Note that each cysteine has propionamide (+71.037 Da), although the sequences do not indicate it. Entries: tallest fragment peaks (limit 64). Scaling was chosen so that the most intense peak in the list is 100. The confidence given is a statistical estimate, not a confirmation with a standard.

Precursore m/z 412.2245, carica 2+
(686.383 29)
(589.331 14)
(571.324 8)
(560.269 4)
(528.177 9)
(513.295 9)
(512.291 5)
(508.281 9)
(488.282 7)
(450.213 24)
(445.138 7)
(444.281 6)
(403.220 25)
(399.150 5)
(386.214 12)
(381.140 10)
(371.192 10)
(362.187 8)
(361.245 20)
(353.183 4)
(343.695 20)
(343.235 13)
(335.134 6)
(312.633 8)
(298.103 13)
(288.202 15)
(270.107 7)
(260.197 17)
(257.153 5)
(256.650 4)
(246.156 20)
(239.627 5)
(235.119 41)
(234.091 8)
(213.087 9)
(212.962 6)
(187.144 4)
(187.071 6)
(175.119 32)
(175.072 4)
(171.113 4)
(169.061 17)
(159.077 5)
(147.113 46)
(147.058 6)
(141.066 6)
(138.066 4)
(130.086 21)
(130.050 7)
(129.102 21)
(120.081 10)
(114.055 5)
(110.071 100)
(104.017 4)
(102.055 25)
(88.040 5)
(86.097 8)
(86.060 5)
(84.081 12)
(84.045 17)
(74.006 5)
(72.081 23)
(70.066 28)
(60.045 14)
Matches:
  HPTLEAR | high, 98%
Modified residues: none
Molecular formula: C35H58N12O11
Theoretical neutral mass: 822.4348 Da
Precursor mass error: -0.4 ppm
Explained intensity: 43%
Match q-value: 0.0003
Protein: non-specific serine/threonine protein kinase (TP53RK, A0AAA9TU86)
Taxon: Bos taurus
Neutral mass: 822.434 Da
Fragment annotation: 70.066 is immonium P, 84.045 is immonium E-H2O, 86.097 is immonium L/I, 102.055 is immonium E, 110.071 is immonium H, 175.119 is y1, 235.119 is b2, 246.156 is y2, 343.695 is y6++, 403.220 is p-H2O++, 488.282 is y4, 571.324 is y5-H2O, 589.331 is y5, 686.383 is y6

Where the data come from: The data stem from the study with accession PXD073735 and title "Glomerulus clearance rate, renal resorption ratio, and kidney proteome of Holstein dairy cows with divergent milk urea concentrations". Derived from Bos taurus. Conditions of this sample: strain: German Holstein; material: kidney cortex and medulla; medium: total mixed ration, 15% crude protein. The digest was prepared with trypsin. MS instrument: Q Exactive HF.